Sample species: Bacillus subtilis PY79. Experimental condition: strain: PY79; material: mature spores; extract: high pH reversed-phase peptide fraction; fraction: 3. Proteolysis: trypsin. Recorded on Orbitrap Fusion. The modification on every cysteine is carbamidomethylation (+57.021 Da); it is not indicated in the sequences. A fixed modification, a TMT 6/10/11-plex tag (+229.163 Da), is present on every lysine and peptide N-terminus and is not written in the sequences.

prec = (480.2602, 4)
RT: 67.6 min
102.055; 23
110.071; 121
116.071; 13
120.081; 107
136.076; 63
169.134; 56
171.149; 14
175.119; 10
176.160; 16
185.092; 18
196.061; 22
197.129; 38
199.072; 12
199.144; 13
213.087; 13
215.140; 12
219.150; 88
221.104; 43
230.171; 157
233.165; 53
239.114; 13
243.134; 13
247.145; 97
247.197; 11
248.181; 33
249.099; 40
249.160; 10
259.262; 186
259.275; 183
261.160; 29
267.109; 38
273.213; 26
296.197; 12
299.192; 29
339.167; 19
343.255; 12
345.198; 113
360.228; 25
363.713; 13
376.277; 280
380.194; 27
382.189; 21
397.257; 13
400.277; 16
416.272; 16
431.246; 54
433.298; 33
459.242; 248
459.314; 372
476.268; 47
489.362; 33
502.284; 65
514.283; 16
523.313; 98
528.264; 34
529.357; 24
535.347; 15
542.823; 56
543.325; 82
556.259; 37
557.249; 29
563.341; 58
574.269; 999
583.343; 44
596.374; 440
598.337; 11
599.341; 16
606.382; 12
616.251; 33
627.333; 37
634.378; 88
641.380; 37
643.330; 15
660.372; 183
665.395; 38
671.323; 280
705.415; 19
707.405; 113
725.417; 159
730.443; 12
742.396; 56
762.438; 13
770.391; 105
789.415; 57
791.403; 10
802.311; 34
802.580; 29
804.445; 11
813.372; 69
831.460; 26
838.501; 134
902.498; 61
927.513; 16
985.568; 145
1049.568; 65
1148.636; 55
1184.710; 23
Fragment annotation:
m/z 574.269: b3
m/z 596.374: y3-CH4SO
m/z 459.314: y2-CH4SO
m/z 376.277: y1
m/z 671.323: b4
m/z 459.242: b2
m/z 660.372: y3
m/z 725.417: y4-CH4SO
m/z 230.171: cleaved tag
m/z 985.568: y6-CH4SO
m/z 838.501: y5-CH4SO
m/z 110.071: imm(H)
m/z 345.198: b1
m/z 120.081: imm(F)
m/z 770.391: b5
m/z 523.313: y2
m/z 247.145: int. VF
m/z 219.150: int. VF-CO
m/z 1049.568: y6
m/z 902.498: y5
m/z 789.415: y4
m/z 169.134: int. PV-CO
m/z 742.396: a5
m/z 1148.636: y7
m/z 431.246: a2
m/z 233.165: int. FL-CO
m/z 249.099: int. EH-H2O
m/z 267.109: int. EH
m/z 197.129: int. PV
m/z 556.259: b3-H2O
m/z 261.160: int. FL
m/z 380.194: int. LEH
m/z 360.228: int. VFL
m/z 102.055: imm(E)
m/z 185.092: int. DP-CO
m/z 643.330: a4
m/z 171.149: int. VV-CO
m/z 199.144: int. VV
m/z 213.087: int. DP
m/z 243.134: int. LE
m/z 239.114: int. EH-CO
m/z 215.140: int. LE-CO
m/z 296.197: int. PVV
ID: DNDPVVFLEHM[+15.9949]K
Confidence in the match: 0.99
Chemical formula: C80[13C]8H138N18[15N]2O25S
Error: +2.4 ppm
Bonds covered: 11 of 11
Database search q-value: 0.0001
From protein: Pyruvate dehydrogenase E1 component subunit beta (pdhB, P21882)
Taxon: Bacillus subtilis
Observed mass: 1917.012 Da
Order not shown by the fragments: none